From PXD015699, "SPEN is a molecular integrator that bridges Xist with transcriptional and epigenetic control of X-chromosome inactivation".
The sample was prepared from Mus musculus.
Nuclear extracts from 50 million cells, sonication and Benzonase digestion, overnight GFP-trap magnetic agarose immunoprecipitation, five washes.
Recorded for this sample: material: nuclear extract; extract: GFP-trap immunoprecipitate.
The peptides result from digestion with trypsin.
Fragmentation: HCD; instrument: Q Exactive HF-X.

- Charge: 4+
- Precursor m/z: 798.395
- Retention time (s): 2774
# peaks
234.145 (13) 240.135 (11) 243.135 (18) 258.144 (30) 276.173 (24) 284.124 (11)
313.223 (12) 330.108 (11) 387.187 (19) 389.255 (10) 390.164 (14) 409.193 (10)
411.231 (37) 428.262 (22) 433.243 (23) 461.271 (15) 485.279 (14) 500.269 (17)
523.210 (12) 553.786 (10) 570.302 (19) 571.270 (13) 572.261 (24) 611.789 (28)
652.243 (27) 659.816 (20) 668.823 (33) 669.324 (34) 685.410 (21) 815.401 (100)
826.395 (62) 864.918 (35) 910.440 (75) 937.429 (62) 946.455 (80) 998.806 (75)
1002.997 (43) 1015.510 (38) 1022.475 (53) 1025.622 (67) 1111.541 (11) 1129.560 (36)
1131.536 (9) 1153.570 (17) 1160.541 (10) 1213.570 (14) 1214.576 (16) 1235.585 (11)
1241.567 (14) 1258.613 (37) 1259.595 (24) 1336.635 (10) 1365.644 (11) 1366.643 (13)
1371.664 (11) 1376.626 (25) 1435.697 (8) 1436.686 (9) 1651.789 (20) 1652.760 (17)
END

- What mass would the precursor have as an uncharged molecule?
  3189.551 Da, which is the difference m/z − 1.00728 multiplied by 4.

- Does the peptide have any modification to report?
  No modification to report.

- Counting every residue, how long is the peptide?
  Number of residues: 29.

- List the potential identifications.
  {"FKLEDRTSEETVTDPALENTVSSAHSAQK": "99%"}

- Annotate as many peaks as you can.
  433.24 y4, 570.30 y5, 815.40 y8, 1015.51 y10, 1129.56 y11, 1258.61 y12, 1371.66 y13, 276.17 b2, 389.26 b3, 553.79 b9^2+, 1235.59 b10, 1336.64 b11, 668.82 b11^2+, 1435.70 b12, 1651.79 b14, 826.40 b14^2+, 910.44 b16^2+, 258.14 y2-NH3, 1111.54 y11-H2O, 1241.57 y12-NH3, 659.82 b11-H2O^2+, 284.12 internal DPA, 669.32 b11^2+ isotope